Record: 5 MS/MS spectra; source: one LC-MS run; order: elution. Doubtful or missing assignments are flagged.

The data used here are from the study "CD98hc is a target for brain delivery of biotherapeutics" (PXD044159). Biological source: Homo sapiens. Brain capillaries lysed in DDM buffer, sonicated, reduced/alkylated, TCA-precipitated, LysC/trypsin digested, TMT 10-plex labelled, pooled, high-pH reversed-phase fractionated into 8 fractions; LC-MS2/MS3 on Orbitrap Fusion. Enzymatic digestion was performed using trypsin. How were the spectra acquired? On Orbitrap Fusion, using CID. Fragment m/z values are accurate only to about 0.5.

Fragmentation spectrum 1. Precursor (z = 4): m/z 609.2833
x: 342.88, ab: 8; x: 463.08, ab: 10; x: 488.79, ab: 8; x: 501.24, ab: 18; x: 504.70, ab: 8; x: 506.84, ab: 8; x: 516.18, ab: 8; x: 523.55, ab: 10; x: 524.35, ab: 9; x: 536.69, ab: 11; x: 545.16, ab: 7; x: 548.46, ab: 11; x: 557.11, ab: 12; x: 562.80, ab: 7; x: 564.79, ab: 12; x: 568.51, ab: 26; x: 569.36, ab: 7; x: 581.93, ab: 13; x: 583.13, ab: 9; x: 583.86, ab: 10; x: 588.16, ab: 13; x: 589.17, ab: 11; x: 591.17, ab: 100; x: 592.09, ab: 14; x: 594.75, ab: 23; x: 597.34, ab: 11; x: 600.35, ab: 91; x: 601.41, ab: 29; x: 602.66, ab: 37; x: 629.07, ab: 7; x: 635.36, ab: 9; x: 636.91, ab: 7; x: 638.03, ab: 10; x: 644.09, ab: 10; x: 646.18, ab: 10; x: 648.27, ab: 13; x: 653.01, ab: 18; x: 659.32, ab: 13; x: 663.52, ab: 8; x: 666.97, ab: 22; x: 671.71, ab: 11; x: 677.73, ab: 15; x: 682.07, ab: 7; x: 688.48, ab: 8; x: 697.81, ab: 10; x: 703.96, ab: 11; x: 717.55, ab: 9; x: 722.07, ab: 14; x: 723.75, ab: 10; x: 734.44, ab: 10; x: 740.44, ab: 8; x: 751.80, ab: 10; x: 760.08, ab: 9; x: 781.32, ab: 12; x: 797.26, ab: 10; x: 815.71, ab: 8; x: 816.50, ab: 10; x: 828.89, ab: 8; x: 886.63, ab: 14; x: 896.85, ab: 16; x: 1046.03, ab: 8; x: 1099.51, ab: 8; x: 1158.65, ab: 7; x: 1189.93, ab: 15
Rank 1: unidentified
Observed mass: 2433.104 Da

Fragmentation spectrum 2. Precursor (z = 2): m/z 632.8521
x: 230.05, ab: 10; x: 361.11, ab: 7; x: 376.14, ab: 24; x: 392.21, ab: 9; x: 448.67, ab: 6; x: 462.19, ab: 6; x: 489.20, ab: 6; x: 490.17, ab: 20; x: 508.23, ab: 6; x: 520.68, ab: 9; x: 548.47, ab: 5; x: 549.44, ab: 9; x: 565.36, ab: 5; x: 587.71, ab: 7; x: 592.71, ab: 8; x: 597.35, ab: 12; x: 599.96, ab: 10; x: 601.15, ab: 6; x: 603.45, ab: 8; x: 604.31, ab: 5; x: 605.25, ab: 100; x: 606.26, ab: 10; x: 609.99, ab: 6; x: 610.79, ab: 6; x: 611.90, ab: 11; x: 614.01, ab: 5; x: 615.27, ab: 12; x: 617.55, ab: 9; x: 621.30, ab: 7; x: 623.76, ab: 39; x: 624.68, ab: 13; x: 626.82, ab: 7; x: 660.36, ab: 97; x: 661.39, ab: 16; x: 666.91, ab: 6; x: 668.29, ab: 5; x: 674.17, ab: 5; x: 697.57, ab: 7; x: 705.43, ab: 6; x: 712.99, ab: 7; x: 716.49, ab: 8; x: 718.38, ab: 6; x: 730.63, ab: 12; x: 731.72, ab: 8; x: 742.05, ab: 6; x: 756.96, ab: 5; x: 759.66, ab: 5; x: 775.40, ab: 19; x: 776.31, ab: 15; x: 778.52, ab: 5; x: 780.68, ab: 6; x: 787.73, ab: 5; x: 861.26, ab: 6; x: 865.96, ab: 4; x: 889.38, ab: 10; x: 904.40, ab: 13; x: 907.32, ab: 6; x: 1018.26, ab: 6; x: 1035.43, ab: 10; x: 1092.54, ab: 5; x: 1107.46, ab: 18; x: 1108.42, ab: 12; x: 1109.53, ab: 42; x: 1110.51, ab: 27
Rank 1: [TMT6plex]-MEDGNIK[TMT6plex]
Estimated probability: 90%
Runners-up: none found
Calculated mass: 1263.6899 Da | Protein: Integrin alpha-1 (ITGA1, P56199) | Protein positions: 470-476 | Observed mass: 1263.690 Da | Order taken from the database: none
Interpreted peaks:
b1: 361.11
y1: 376.14
a2: 462.19
y2: 489.20
b2: 490.17
y3: 603.45
b3: 605.25
b3 M+1: 606.26
precursor-H2O²⁺: 623.76
y4: 660.36
y4 M+1: 661.39
y5: 775.40
b5: 776.31
b6: 889.38
y6: 904.40

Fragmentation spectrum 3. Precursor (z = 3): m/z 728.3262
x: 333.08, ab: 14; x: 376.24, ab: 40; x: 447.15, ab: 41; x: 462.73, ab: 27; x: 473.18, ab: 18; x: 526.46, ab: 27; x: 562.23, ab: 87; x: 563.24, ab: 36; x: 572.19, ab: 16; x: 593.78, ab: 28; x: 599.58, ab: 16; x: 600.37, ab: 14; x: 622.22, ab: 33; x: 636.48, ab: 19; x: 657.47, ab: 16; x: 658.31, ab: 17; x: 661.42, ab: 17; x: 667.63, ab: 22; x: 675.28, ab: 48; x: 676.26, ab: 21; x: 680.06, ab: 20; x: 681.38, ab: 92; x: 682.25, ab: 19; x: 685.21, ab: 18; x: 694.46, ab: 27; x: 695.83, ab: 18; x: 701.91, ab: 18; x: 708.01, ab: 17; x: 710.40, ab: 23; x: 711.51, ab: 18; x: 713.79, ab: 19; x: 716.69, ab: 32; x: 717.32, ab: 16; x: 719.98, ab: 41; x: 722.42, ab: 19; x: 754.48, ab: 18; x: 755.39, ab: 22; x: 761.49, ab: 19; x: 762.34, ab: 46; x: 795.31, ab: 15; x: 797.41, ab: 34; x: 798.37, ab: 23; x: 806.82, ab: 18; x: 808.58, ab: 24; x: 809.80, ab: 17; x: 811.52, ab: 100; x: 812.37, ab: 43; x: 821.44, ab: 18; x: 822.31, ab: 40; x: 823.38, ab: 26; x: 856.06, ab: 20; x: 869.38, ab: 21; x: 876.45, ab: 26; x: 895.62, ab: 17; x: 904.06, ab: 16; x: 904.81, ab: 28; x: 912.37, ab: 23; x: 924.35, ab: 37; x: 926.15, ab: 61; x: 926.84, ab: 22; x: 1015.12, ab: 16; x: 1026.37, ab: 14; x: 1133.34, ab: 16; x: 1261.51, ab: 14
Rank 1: not identified
Observed mass: 2181.957 Da

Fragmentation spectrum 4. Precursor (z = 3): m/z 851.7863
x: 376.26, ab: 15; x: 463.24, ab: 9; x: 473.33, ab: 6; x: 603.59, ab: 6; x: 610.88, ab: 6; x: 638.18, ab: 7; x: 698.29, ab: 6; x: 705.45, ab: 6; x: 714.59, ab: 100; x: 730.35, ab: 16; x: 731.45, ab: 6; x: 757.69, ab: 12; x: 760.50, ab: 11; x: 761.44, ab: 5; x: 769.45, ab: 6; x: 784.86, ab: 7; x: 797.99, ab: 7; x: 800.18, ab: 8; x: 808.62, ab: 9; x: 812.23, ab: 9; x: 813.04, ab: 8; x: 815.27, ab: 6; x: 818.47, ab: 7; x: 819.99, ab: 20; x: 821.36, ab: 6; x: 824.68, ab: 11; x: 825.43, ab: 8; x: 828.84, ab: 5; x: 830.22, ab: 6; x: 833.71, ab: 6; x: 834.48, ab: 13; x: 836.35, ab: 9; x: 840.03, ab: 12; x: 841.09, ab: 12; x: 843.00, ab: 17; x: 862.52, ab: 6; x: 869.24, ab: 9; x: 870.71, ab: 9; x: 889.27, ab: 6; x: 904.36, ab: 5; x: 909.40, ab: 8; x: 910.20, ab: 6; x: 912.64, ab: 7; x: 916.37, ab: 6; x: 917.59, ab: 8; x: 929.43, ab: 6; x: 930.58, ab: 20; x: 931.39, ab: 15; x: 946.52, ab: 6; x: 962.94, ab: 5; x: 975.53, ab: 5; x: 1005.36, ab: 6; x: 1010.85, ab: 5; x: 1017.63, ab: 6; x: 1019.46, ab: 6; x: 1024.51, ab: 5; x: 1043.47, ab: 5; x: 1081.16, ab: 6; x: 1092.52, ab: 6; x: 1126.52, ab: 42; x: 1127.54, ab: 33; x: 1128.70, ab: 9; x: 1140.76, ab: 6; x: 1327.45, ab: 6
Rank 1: [TMT6plex]-ESELELPVPGAGGDGADPGLSK[TMT6plex]
Estimated probability: 85%
Runners-up: none of these (confidence 15%)
Calculated mass: 2552.3376 Da | Protein: Isoform 6 of RNA binding protein fox-1 homolog 2 (RBFOX2, O43251-6) | Protein positions: 25-46 | Observed mass: 2552.337 Da | Order taken from the database: E1-E5, P7-V8, P9-D17, P18-L20
Interpreted peaks:
y1: 376.26
y2: 463.24
y14²⁺: 714.59
y5: 730.35
y5 M+1: 731.45
y16²⁺: 812.23
y17²⁺: 869.24
b6: 930.58
b6 M+1: 931.39
b8: 1126.52
b8 M+1: 1127.54

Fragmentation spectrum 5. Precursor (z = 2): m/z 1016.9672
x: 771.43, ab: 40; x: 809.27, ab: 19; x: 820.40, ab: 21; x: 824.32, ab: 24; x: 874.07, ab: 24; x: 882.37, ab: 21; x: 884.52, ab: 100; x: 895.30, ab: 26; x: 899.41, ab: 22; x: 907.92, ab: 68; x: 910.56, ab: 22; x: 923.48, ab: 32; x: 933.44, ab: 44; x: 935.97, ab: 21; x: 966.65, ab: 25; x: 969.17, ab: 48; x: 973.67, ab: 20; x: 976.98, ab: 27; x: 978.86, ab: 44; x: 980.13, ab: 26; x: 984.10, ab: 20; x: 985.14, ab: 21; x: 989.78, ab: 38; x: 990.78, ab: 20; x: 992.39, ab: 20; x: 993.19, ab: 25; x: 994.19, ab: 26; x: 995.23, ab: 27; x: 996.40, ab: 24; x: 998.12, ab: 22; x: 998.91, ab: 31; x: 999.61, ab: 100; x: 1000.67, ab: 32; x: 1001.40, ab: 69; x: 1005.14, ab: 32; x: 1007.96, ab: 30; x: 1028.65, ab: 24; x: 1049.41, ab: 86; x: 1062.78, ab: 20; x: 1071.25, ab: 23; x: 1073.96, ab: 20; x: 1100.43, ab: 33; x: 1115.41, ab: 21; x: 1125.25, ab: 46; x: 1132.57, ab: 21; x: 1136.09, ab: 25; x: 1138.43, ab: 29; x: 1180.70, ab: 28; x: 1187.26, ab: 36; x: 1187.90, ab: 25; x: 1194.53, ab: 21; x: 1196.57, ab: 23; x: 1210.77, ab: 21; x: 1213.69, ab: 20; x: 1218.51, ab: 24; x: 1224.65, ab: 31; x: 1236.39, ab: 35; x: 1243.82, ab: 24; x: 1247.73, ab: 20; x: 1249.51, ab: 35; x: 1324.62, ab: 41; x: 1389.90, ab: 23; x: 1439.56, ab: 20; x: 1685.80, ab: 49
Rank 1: unassigned
Observed mass: 2031.920 Da